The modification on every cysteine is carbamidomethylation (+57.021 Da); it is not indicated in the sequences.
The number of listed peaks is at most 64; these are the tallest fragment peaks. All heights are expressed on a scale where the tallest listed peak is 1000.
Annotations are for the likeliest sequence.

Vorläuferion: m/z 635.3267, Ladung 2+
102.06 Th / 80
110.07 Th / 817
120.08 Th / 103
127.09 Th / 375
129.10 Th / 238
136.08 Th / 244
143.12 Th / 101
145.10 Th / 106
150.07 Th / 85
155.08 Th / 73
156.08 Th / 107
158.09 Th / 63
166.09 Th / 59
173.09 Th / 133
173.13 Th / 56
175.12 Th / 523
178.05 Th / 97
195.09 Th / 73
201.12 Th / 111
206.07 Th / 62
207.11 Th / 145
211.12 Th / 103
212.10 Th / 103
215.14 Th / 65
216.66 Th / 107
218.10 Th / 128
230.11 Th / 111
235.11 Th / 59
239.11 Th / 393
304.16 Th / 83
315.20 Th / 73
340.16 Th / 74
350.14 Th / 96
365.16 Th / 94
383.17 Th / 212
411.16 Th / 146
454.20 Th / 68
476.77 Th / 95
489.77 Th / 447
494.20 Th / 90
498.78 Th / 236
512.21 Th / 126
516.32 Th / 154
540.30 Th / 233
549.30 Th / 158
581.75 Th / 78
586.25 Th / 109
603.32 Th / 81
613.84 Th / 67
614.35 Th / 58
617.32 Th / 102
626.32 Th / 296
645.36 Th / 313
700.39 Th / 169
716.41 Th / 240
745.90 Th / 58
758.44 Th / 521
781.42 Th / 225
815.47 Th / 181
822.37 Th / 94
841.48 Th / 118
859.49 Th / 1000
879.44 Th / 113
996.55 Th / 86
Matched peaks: 102.06 [immonium E]; 110.07 [immonium H]; 158.09 [y1-NH3]; 175.12 [y1]; 211.12 [int(TH-CO)]; 215.14 [int(TI)]; 239.11 [int(TH)]; 304.16 [y2]; 340.16 [int(THT)]; 383.17 [a4]; 411.16 [b4]; 489.77 [y8-H2O++]; 494.20 [b5-H2O]; 498.78 [y8++]; 512.21 [b5]; 516.32 [y4]; 540.30 [y9-H2O++]; 549.30 [y9++]; 626.32 [parent-H2O++]; 645.36 [y5]; 758.44 [y6]; 841.48 [y7-H2O]; 859.49 [y7]; 996.55 [y8]
Leading candidate: GDTHTIEVLER 99%
Monoisotopic mass: 1268.6361 Da | Precursor mass error: +2.2 ppm | Backbone bonds with an ion: 8 of 10 | Protein's organism: Methanococcus maripaludis | Order taken from the database: G1-D2, V8-L9

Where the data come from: In terms of species, the sample is from Methanococcus maripaludis. The study asks which genes and proteins of the methanogenic archaeon Methanococcus maripaludis respond to selenium supply. Five replicate cultures grown with selenite (culture 0) were serially passaged eight times in selenium-free medium (cultures 1 to 8), and the proteome and transcriptome of selenium-adequate and selenium-depleted cells were compared. Selenium sources and putative transporter mutants were further tested with a reporter strain. The sample: strain: JJ (DSM 2067); genome: CP026606; material: cells; medium: McSe medium. The protease here was trypsin. The mass spectrometer used was Q Exactive, with HCD as the fragmentation method.